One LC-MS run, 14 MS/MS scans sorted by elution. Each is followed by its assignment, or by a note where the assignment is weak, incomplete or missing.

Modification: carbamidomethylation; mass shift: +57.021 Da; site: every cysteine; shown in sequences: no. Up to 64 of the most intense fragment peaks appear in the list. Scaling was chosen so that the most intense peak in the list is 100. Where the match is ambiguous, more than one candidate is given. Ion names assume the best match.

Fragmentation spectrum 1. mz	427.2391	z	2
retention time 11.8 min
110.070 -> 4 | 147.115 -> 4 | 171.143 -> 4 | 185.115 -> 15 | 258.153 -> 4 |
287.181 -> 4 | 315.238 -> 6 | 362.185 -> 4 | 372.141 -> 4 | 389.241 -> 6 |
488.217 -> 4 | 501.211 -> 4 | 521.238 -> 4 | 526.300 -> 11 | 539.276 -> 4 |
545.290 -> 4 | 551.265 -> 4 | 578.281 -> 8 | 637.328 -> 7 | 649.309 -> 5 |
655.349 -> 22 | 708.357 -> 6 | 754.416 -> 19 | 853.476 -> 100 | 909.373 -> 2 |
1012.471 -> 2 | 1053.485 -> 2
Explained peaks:
y1 +K	147.115
y3 +LE	389.241
y4 +H	526.300
y5 +E	655.349
y6 +V	754.416
y5-H2O	637.328
imm. H	110.070
Best hit: VVEHLEK (prob. 90%)

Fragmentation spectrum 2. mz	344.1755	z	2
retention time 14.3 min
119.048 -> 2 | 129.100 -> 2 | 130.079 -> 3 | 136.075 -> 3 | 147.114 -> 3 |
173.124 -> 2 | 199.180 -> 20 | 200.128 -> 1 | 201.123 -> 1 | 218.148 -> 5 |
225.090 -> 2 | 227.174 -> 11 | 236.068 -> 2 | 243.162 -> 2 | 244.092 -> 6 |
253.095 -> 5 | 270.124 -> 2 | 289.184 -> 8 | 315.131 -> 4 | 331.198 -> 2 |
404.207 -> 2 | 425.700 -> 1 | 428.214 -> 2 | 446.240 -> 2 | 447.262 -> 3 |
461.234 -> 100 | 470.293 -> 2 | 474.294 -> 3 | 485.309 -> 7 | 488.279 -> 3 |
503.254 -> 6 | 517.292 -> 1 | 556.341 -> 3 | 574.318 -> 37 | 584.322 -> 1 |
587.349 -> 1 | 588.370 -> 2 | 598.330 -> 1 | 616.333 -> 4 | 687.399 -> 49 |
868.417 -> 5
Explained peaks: no ion series assigned
Best hit: no peptide assigned

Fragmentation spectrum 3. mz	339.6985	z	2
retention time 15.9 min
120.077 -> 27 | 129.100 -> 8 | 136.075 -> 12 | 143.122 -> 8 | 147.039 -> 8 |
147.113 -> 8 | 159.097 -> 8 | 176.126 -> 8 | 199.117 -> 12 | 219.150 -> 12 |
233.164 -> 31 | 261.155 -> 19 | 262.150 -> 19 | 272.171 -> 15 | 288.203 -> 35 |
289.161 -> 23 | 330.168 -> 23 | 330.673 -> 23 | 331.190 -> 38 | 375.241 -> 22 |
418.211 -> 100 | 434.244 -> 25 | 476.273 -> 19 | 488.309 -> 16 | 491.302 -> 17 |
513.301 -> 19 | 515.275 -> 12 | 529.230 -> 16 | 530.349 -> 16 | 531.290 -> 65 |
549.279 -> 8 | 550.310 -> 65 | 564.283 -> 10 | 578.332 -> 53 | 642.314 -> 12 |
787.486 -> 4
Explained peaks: no ion series assigned
Best hit: no confident match

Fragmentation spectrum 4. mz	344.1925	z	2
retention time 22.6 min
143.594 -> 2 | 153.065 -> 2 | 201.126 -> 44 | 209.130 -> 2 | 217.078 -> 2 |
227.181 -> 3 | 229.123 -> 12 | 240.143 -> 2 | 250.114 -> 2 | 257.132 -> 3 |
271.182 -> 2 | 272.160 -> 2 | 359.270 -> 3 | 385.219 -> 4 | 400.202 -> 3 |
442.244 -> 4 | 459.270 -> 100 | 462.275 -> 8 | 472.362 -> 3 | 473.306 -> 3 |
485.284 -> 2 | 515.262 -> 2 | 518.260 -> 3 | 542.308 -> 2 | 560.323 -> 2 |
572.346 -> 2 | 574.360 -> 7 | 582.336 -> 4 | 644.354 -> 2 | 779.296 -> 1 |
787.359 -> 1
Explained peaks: no ion series assigned
Best hit: unassigned

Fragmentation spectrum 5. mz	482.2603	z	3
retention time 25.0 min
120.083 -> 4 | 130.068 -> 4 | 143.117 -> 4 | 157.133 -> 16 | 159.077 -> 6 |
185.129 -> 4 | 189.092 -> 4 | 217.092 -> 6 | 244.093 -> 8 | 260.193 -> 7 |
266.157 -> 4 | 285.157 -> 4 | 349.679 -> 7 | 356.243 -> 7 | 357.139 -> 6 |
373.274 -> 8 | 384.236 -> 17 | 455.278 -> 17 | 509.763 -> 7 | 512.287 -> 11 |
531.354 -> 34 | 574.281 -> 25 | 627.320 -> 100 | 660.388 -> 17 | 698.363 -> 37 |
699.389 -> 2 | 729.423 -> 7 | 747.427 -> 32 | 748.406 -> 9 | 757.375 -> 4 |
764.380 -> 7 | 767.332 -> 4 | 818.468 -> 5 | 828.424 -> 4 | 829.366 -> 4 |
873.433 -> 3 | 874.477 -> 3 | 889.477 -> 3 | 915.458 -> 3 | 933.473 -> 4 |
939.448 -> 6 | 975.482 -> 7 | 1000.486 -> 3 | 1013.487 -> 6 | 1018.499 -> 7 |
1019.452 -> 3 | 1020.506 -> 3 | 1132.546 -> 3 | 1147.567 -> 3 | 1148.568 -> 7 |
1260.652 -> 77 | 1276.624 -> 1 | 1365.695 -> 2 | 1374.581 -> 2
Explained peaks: no ion series assigned
Best hit: none found

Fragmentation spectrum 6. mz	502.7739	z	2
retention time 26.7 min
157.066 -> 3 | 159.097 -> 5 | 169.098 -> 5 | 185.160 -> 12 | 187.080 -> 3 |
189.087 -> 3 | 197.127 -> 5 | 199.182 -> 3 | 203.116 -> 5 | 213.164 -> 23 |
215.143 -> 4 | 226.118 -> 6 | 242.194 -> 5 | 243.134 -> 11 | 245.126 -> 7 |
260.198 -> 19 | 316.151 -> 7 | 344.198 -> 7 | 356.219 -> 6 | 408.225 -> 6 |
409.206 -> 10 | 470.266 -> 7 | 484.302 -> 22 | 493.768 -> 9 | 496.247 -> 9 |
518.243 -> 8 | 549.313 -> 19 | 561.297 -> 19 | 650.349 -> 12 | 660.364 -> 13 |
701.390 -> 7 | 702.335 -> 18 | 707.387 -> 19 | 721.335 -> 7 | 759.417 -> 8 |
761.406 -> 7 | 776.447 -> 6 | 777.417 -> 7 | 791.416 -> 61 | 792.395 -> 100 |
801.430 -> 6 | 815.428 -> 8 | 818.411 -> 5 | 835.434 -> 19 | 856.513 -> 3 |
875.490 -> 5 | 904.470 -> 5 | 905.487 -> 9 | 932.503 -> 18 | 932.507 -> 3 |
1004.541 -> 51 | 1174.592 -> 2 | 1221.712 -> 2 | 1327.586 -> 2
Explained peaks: no ion series assigned
Best hit: unknown

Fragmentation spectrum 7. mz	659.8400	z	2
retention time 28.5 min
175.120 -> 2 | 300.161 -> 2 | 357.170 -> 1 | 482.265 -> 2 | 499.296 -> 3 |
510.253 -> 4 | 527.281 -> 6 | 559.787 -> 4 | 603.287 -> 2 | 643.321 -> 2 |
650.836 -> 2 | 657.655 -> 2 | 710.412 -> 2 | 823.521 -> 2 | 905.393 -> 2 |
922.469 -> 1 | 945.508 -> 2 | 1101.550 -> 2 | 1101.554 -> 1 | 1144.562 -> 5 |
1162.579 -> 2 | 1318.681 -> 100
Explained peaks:
y1 +R	175.120
y9++	559.787
b10	1144.562
y9-NH3	1101.550
prec-H2O++	650.836
prec	1318.681
Best hit: LSPVAEEFRDR (prob. 60%)

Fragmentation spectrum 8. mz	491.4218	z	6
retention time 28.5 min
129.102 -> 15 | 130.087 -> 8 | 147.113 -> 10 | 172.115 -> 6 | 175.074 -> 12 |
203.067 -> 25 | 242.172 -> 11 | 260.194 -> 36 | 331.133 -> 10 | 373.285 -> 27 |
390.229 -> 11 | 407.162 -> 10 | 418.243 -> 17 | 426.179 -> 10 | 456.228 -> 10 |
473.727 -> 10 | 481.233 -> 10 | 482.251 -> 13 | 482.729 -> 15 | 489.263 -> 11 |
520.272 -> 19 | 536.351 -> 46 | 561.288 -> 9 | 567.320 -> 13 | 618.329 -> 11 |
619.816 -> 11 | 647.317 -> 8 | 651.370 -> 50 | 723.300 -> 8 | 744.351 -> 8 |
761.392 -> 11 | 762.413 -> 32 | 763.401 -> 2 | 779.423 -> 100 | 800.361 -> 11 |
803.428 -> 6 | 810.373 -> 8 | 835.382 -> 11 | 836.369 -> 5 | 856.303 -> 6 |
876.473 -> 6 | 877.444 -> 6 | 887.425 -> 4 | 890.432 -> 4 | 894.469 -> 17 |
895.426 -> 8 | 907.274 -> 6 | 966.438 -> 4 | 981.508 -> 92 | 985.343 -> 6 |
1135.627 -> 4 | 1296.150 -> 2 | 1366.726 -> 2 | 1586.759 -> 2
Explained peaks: no ion series assigned
Best hit: unknown

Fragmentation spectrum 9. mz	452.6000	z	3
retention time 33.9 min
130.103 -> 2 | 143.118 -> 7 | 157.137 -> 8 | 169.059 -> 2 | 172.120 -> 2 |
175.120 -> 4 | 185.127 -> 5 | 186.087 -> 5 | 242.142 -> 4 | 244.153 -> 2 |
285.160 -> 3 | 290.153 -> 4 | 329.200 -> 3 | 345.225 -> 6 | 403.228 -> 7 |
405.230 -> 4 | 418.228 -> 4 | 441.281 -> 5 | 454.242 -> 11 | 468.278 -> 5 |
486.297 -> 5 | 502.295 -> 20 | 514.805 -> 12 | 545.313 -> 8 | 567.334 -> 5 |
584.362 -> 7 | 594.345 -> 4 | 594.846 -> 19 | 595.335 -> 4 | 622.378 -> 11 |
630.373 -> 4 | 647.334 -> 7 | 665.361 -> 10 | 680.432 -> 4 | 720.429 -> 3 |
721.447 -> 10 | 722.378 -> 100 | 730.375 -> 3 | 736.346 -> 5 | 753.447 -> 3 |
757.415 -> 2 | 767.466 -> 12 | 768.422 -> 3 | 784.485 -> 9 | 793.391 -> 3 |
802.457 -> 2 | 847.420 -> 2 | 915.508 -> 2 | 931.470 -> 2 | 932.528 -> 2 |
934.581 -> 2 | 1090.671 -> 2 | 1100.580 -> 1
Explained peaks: no ion series assigned
Best hit: unknown

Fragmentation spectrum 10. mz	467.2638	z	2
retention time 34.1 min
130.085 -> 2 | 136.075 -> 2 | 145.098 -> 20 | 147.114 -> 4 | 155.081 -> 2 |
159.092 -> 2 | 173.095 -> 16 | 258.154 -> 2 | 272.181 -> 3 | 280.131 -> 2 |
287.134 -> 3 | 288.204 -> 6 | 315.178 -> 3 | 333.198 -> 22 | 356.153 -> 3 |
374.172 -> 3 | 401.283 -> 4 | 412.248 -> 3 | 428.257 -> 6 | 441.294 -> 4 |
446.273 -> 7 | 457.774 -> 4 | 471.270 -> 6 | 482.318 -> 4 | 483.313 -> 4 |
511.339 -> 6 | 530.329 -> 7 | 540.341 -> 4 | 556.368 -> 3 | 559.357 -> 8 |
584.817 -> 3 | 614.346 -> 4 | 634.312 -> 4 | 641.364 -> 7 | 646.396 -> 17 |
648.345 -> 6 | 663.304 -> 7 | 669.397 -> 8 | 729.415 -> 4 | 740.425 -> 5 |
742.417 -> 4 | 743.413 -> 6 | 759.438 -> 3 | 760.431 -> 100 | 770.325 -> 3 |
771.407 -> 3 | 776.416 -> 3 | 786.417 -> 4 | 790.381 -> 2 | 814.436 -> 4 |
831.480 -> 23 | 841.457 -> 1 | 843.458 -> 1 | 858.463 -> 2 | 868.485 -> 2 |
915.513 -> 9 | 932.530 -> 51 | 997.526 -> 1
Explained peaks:
y1 +K	147.114
y2 +W	333.198
y3 +L	446.273
y4 +L	559.357
y5 +S	646.396
y6 +N	760.431
y7 +A	831.480
b2 +TA	173.095
b3 +N	287.134
b4 +S	374.172
b7 +LLW	786.417
y1-NH3	130.085
y6-H2O	742.417
y6-NH3	743.413
y7-NH3	814.436
b2-H2O	155.081
b4-H2O	356.153
a2	145.098
prec	932.530
imm. W	159.092
Best hit: TANSLLWK picked at isotope +1 (prob. 90%)

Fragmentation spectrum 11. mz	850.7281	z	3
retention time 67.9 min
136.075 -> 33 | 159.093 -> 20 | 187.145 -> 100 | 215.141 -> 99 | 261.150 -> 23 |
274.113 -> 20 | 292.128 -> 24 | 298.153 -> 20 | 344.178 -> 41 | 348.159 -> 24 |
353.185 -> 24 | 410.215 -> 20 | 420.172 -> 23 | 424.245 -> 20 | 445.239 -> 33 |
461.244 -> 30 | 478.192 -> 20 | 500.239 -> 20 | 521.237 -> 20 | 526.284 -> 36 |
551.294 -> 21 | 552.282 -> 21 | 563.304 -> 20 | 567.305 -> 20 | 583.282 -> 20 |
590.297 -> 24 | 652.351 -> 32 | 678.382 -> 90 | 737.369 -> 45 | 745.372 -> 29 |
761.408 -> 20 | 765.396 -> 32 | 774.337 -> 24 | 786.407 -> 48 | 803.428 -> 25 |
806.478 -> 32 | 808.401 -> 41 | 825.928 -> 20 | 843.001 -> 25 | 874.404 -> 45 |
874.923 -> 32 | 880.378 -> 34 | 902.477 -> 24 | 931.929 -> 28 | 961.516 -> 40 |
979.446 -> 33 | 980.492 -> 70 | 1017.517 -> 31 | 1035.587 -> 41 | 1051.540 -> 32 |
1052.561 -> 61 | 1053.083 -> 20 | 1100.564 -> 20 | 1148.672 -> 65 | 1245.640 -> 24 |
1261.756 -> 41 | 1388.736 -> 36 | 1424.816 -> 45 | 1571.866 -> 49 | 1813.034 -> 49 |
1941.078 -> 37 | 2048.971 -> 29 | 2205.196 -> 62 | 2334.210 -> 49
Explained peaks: no ion series assigned
Best hit: no peptide assigned
Seems to contain ions of: TLETYQQLFYLLQTKPSYLAK, charge 3, m/z 850.13; its peaks: b2 215.141, y6 678.382, y7 806.478, y9 1035.587, y10 1148.672, y11 1261.756, y12 1424.816, y15 1813.034, y16 1941.078, y18 2205.196

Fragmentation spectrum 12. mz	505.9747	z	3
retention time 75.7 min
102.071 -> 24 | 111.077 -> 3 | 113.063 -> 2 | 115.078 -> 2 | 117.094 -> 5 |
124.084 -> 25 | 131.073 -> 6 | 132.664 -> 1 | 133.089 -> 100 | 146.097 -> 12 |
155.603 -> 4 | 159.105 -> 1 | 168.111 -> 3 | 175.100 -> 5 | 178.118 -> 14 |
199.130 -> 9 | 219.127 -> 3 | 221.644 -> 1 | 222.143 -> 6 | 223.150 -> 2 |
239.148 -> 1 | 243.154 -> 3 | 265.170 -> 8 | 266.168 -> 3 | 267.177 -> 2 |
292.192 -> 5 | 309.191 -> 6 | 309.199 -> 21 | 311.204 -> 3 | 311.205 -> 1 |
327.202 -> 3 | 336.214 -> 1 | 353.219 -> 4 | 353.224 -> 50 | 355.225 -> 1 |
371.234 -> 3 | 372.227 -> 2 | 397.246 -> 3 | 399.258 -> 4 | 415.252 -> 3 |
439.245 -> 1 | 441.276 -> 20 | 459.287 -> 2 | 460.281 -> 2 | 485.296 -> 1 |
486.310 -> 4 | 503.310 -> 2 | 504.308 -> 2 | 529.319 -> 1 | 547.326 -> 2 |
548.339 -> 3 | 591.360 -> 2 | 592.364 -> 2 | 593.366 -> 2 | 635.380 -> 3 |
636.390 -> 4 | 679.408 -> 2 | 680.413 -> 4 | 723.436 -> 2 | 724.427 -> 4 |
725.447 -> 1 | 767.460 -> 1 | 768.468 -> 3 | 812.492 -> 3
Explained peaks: no ion series assigned
Best hit: no reliable match

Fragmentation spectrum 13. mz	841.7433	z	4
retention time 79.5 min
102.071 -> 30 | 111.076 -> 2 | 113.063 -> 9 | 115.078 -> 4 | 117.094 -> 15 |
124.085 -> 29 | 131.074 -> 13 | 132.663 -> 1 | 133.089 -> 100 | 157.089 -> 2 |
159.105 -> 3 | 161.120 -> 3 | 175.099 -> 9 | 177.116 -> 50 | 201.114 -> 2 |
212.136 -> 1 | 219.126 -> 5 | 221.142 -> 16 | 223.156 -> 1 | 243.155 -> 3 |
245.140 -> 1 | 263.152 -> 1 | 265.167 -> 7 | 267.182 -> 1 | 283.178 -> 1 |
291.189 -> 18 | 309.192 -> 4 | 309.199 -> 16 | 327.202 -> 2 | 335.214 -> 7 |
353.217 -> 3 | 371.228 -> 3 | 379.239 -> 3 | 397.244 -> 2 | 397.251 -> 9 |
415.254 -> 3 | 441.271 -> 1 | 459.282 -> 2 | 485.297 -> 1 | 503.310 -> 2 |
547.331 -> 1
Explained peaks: no ion series assigned
Best hit: none found

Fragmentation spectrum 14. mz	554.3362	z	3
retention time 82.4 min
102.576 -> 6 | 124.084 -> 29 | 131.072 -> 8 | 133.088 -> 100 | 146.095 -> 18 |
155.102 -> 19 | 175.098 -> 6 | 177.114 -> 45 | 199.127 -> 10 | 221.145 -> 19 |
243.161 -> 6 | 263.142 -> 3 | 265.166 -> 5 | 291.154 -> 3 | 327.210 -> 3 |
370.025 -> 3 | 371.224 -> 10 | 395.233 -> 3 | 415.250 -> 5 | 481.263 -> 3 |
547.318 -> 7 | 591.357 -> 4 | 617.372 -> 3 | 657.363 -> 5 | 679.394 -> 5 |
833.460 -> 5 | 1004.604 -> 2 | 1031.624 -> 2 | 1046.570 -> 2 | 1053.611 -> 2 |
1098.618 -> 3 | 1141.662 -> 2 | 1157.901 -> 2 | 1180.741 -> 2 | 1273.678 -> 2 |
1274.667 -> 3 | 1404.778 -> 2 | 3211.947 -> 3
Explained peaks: no ion series assigned
Best hit: unknown

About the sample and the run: Digestion was done with trypsin.